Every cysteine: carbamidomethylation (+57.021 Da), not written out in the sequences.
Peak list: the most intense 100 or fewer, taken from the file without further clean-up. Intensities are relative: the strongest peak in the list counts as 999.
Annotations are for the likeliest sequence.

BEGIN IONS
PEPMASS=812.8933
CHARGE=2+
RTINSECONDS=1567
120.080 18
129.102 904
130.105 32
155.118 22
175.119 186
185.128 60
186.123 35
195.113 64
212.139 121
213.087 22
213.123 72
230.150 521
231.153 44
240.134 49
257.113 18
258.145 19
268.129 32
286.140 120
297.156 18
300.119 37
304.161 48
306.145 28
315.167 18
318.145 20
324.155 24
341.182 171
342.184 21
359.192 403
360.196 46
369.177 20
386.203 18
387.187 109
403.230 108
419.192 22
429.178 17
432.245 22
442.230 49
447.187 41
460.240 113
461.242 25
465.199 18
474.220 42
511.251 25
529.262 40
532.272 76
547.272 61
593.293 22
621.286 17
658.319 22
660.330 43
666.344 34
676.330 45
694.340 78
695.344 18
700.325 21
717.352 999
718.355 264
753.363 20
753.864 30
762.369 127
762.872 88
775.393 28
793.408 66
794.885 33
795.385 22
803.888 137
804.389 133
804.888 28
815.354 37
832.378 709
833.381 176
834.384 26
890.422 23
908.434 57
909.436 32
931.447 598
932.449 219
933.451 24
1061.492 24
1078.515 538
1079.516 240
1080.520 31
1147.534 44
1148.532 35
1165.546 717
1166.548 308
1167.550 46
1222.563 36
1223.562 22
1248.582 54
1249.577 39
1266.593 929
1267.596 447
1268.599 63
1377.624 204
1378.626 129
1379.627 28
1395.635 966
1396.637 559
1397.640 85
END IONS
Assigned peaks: y6+ at 717.352 | y12+ at 1395.635 | y11+ at 1266.593 | y10+ at 1165.546 | y7+ at 832.378 | y8+ at 931.447 | y12+ isotope at 1396.637 | y9+ at 1078.515 | b2+ at 230.150 | y11+ isotope at 1267.596 | b3+ at 359.192 | y10+ isotope at 1166.548 | y6+ isotope at 718.355 | y9+ isotope at 1079.516 | y8+ isotope at 932.449 | y12-H2O+ at 1377.624 | y1+ at 175.119 | y7+ isotope at 833.381 | b3-H2O+ at 341.182 | p-H2O++ at 803.888 | p-H2O++ isotope at 804.389 | y12-H2O+ isotope at 1378.626 | y13++ at 762.369 | b2-H2O+ at 212.139 | b4+ at 460.240 | y3+ at 403.230 | y13++ isotope at 762.872 | y12+ 2nd isotope at 1397.640 | b6+ at 694.340 | y4+ at 532.272 | b2-NH3+ at 213.123 | b7+ at 793.408 | y11+ 2nd isotope at 1268.599 | b5+ at 547.272 | b8+ at 908.434 | y11-H2O+ at 1248.582 | internal-KE-H2O at 240.134 | b4-H2O+ at 442.230 | y2+ at 304.161 | b3+ isotope at 360.196 | y10+ 2nd isotope at 1167.550 | b6-H2O+ at 676.330 | b2+ isotope at 231.153 | y10-H2O+ at 1147.534 | y5+ at 660.330 | b5-H2O+ at 529.262 | y11-H2O+ isotope at 1249.577 | y7-NH3+ at 815.354 | b11+ at 1222.563 | y10-H2O+ isotope at 1148.532 | a6+ at 666.344 | b8+ isotope at 909.436 | y9+ 2nd isotope at 1080.520 | y13-NH3++ at 753.864 | p-H2O++ 2nd isotope at 804.888 | y12-H2O+ 2nd isotope at 1379.627 | b7-H2O+ at 775.393 | y7+ 2nd isotope at 834.384 | b4+ isotope at 461.242 | y9-NH3+ at 1061.492 | y8+ 2nd isotope at 933.451 | b8-H2O+ at 890.422 | internal-FVDG at 419.192 | b11+ isotope at 1223.562 | a4+ at 432.245 | b3-H2O+ isotope at 342.184 | y6-NH3+ at 700.325 | y13-H2O++ at 753.363 | internal-KE at 258.145 | imm(F) at 120.080 | internal-ETSF at 465.199 | b6+ isotope at 695.344 | y3-NH3+ at 386.203
Candidate: TKETSFVDGQEVER
Assignment confidence: very strong
Mods: none
Calculated monoisotopic mass: 1623.7740 Da
Mass error: -1.2 ppm
Backbone bonds with an ion: 13 of 13
Measured neutral mass: 1623.772 Da
Stretches of unproven order: none

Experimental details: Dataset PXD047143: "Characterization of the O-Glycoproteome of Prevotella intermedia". The sample was obtained from Prevotella intermedia ATCC 25611 = DSM 20706. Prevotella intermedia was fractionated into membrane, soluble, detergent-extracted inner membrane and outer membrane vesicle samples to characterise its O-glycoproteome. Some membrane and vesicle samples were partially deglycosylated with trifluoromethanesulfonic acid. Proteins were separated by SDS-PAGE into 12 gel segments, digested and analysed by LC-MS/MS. The sample: strain: ATCC 25611. Proteins were proteolysed with trypsin. Spectrometer: Orbitrap Fusion Lumos.